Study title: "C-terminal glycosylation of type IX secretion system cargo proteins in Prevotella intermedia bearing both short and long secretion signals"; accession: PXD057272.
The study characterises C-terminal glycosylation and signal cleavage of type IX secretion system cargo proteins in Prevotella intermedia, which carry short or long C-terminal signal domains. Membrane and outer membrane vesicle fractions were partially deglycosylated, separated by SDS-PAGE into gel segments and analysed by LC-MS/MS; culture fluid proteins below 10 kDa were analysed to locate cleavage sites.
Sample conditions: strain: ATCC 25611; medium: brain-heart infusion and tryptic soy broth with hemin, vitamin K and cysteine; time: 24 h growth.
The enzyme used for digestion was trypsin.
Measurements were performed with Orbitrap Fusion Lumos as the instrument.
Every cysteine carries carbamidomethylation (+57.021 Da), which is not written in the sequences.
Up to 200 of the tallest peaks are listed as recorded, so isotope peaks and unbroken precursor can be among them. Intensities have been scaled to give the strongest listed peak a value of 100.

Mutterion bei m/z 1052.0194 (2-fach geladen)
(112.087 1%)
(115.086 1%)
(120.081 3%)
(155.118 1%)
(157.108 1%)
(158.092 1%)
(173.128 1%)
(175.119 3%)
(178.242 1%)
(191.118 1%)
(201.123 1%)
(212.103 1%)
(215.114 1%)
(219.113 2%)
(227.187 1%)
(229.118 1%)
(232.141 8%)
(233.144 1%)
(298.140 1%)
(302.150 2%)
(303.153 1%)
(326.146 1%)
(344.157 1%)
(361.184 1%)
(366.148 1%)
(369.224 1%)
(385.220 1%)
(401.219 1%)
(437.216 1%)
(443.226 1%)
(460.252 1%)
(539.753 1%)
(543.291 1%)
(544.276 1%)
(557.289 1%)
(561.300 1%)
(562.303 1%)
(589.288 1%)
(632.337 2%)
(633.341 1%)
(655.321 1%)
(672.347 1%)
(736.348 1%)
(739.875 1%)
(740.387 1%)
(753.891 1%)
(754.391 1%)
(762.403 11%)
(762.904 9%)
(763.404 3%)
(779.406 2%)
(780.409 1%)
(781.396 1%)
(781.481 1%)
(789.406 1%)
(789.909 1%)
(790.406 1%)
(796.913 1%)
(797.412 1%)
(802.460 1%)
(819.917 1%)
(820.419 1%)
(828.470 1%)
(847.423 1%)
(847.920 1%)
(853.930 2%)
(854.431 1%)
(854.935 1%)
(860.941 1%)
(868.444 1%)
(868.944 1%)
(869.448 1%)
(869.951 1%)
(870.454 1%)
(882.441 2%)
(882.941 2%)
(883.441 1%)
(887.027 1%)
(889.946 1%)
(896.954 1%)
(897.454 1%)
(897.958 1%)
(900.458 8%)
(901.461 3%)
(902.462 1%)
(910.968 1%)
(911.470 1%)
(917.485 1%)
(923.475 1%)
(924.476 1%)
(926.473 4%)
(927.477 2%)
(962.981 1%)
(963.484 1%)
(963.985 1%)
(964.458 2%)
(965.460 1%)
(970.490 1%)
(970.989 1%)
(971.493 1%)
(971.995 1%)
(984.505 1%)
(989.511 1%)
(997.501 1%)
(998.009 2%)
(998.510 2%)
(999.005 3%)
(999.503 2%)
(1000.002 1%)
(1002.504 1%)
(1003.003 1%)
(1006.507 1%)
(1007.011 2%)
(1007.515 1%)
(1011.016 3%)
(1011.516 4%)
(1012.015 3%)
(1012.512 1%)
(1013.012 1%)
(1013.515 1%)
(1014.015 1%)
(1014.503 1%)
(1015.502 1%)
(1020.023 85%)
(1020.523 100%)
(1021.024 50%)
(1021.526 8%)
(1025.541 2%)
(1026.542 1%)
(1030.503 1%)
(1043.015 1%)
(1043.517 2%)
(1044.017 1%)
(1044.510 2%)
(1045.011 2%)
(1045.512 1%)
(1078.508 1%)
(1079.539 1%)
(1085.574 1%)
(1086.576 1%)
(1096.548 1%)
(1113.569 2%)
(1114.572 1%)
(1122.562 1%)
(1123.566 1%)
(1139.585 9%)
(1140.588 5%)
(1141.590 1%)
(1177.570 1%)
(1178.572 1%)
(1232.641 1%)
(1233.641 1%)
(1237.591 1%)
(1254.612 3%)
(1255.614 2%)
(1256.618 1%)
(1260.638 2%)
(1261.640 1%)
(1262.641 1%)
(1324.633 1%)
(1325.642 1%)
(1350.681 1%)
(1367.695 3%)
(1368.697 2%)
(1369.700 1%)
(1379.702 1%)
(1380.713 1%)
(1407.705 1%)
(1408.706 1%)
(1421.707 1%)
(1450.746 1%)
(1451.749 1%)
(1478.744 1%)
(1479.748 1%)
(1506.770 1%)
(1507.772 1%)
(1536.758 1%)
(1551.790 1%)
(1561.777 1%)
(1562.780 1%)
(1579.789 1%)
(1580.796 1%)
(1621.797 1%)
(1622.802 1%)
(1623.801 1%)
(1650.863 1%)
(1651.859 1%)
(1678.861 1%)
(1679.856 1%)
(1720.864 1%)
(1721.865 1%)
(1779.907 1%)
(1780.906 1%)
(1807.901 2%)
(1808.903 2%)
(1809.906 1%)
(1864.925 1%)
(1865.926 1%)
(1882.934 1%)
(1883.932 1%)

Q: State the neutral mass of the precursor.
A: Mass (neutral) 2102.024 Da, computed as (m/z − 1.00728) × 2.

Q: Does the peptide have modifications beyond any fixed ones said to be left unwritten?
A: Yes, this peptide carries oxidation on M3.

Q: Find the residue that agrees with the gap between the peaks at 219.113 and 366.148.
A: The gap is 147.035, which matches methionine (M) with oxidation, residue mass 147.035.

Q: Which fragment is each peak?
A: 175.119: y(1) +R, 232.141: y(2) +G, 361.184: y(3) +E, 460.252: y(4) +V, 561.300: y(5) +T, 632.337: y(6) +A, 779.406: y(7) +F, 926.473: y(8) +F, 1025.541: y(9) +V, 1139.585: y(10) +N, 1254.612: y(11) +D, 1367.695: y(12) +I, 762.403: y(13)²⁺ +R, 819.917: y(14)²⁺ +D, 869.448: y(15)²⁺ +V, 219.113: b(2) +AF, 366.148: b(3) +M[Oxidation], 736.348: b(6) +VDR, 964.458: b(8) +ID, 1078.508: b(9) +N, 539.753: b(9)²⁺, 1177.570: b(10) +V, 589.288: b(10)²⁺, 1324.633: b(11) +F, 157.108: y(1)-H2O, 158.092: y(1)-NH3, 215.114: y(2)-NH3, 344.157: y(3)-NH3, 443.226: y(4)-NH3, 543.291: y(5)-H2O, 544.276: y(5)-NH3, 1122.562: y(10)-NH3, 1237.591: y(11)-NH3, 1350.681: y(12)-NH3, 1506.770: y(13)-NH3, 753.891: y(13)-NH3²⁺, 1621.797: y(14)-NH3, 1720.864: y(15)-NH3, 860.941: y(15)-NH3²⁺, 302.150: b(3)-CH4SO, 401.219: b(4)-CH4SO, 672.347: b(6)-CH4SO, 900.458: b(8)-CH4SO, 1014.503: b(9)-CH4SO, 1113.569: b(10)-CH4SO, 1260.638: b(11)-CH4SO, 1407.705: b(12)-CH4SO, 1478.744: b(13)-CH4SO, 1579.789: b(14)-CH4SO, 1678.861: b(15)-CH4SO, 1807.901: b(16)-CH4SO, 1864.925: b(17)-CH4SO, 191.118: a(2), 1020.023: parent-CH4SO²⁺, 1043.015: parent-H2O²⁺, 385.220: int(DRI), 112.087: imm(R-NH3), 120.081: imm(F), 233.144: y(2) iso1, 303.153: b(3)-CH4SO iso1, 562.303: y(5) iso1, 633.341: y(6) iso1, 754.391: y(13)-NH3²⁺ iso1, 762.904: y(13)²⁺ iso1, 763.404: y(13)²⁺ iso2, 780.409: y(7) iso1, 820.419: y(14)²⁺ iso1, 869.951: y(15)²⁺ iso1, 870.454: y(15)²⁺ iso2, 901.461: b(8)-CH4SO iso1, 902.462: b(8)-CH4SO iso2, 927.477: y(8) iso1, 965.460: b(8) iso1, 1015.502: b(9)-CH4SO iso1, 1020.523: parent-CH4SO²⁺ iso1, 1021.024: parent-CH4SO²⁺ iso2, 1021.526: parent-CH4SO²⁺ iso3, 1026.542: y(9) iso1, 1043.517: parent-H2O²⁺ iso1, 1044.017: parent-H2O²⁺ iso2, 1044.510: parent-H2O²⁺ iso3, 1114.572: b(10)-CH4SO iso1, 1123.566: y(10)-NH3 iso1, 1140.588: y(10) iso1, 1141.590: y(10) iso2, 1178.572: b(10) iso1, 1255.614: y(11) iso1, 1256.618: y(11) iso2, 1261.640: b(11)-CH4SO iso1, 1262.641: b(11)-CH4SO iso2, 1325.642: b(11) iso1, 1368.697: y(12) iso1, 1369.700: y(12) iso2, 1408.706: b(12)-CH4SO iso1, 1479.748: b(13)-CH4SO iso1, 1507.772: y(13)-NH3 iso1, 1580.796: b(14)-CH4SO iso1, 1622.802: y(14)-NH3 iso1, 1623.801: y(14)-NH3 iso2, 1679.856: b(15)-CH4SO iso1, 1721.865: y(15)-NH3 iso1, 1808.903: b(16)-CH4SO iso1, 1809.906: b(16)-CH4SO iso2, 1865.926: b(17)-CH4SO iso1

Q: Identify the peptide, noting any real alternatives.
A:
1. AFM[Oxidation]VDRIDNVFFATVEGR, 0.99

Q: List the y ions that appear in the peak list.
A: y1, y2, y3, y4, y5, y6, y7, y8, y9, y10, y11, y12, y13, y14 and y15.